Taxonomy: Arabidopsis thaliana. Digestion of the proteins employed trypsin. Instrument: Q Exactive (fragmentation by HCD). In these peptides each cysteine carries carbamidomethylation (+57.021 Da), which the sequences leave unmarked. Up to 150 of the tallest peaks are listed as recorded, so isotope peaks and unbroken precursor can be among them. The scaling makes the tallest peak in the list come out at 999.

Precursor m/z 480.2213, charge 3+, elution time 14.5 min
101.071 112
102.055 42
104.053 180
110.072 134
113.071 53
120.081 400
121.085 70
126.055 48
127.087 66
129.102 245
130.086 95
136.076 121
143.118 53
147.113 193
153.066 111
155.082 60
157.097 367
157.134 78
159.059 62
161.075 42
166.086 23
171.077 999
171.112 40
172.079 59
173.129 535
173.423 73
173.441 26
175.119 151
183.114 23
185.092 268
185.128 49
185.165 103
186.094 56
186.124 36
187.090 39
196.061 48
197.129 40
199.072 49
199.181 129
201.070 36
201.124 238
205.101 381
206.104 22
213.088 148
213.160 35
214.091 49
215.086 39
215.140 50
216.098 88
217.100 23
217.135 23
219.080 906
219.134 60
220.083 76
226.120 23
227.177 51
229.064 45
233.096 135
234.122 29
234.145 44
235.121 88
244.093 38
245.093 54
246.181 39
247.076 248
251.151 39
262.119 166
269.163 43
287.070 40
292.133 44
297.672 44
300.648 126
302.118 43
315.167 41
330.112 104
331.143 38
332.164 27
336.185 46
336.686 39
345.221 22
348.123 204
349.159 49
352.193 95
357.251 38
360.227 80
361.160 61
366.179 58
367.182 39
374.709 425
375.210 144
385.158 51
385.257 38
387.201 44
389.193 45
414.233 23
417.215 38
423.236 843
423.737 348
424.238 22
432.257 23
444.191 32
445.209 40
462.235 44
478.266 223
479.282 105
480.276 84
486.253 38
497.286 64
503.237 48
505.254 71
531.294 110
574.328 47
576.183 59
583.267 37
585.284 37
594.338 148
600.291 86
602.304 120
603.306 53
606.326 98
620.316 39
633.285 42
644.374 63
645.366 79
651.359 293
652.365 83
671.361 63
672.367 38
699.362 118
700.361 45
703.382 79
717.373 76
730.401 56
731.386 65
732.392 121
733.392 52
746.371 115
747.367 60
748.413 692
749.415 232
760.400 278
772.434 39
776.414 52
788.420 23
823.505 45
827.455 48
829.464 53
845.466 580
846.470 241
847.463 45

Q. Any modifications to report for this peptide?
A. No.

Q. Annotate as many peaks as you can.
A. imm(M) 104.053, imm(H) 110.072, y1-H2O 129.102, y1-NH3 130.086, y1 147.113, a2 219.080, a2 13C 220.083, b2-H2O 229.064, y2 246.181, b2 247.076, y5 2+ 297.672, b3-H2O 330.112, b3 348.123, y3 360.227, y7 2+ 374.709, y7 2+ 13C 375.210, int PGPH 389.193, y8 2+ 423.236, y8 2+ 13C 423.737, y8 2+ 13C2 424.238, y4 497.286, int PGPHN 503.237, b5-H2O 576.183, y5 594.338, int PPGPHN 600.291, int PGPHNV 602.304, int PGPHNV 13C 603.306, y6 651.359, y6 13C 652.365, y7-NH3 731.386, y7 748.413, y7 13C 749.415, y8 845.466, y8 13C 846.470

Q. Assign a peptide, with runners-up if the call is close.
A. DMTMDPPGPHNVK
P(correct): 99%

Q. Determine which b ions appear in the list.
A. b2 and b3.